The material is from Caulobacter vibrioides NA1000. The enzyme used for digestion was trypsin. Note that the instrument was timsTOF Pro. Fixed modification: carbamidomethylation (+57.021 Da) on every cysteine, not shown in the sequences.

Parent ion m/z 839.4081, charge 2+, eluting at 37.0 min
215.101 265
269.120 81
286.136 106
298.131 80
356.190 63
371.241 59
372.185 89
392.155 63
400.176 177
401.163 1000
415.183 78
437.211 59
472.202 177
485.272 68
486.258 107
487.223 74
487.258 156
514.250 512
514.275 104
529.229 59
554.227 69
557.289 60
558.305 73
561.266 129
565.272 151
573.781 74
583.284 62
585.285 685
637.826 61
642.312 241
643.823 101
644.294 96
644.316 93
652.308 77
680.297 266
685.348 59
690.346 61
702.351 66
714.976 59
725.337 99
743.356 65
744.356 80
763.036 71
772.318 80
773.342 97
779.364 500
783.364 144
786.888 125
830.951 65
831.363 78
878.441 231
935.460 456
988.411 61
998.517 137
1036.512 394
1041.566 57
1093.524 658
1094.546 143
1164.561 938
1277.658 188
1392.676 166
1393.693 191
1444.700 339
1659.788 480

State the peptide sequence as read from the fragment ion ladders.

For the precursor at m/z 839.4081 in charge state 2+, the neutral mass is 1676.802 Da.

From the C-terminus, the y series, with water plus one proton (19.018) as its origin:
y 437.211: +418.193 = residues left unassigned
y 565.272: +128.061 = Q
y 680.297: +115.025 = D
y 779.364: +99.067 = V
y 878.441: +99.077 = V
y 935.460: +57.019 = G
y 1036.512: +101.052 = T
y 1093.524: +57.012 = G
y 1164.561: +71.037 = A
y 1277.658: +113.097 = L/I
y 1392.676: +115.018 = perhaps D
From the end of the y ladder to the whole peptide (MH+): 285.13 = possibly E + R, or V + W (order not shown)

b series | from N-terminus | start H+ (1.007):
b2 215.101: +214.094 = possibly D + V (order not shown)
b3 286.136: +71.035 = A
b4 401.163: +115.027 = perhaps D
b5 514.250: +113.087 = L/I
b6 585.285: +71.035 = A
b7 642.312: +57.027 = G
b8 743.356: +101.044 = T
b 998.517: +255.161 = possibly R + V (order not shown)

Partial sequence: [gap 214.094]A[gap 115.027]LAGTGVVDQ[gap 418.193]. Read L as L or I.

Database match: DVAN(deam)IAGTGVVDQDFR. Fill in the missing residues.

214.094: DV, 214.095 by calculation
115.027: N(deam), 115.027 by calculation
418.193: DFR, 418.196 by calculation
The peptide's calculated mass is 1676.801 Da.

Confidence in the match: 0.99
Fragment annotation: b2 (215.101); b3 (286.136); b4 (401.163); y3 (437.211); a5 (486.258); b5 (514.250); a6 (557.289); y4 (565.272); y11-H2O^2 (573.781); b6 (585.285); b7 (642.312); y5 (680.297); b8-H2O (725.337); b8 (743.356); y6 (779.364); b9-NH3 (783.364); y7 (878.441); y8 (935.460); b11 (998.517); y9 (1036.512); y10 (1093.524); y11 (1164.561); y12 (1277.658); y13 (1392.676)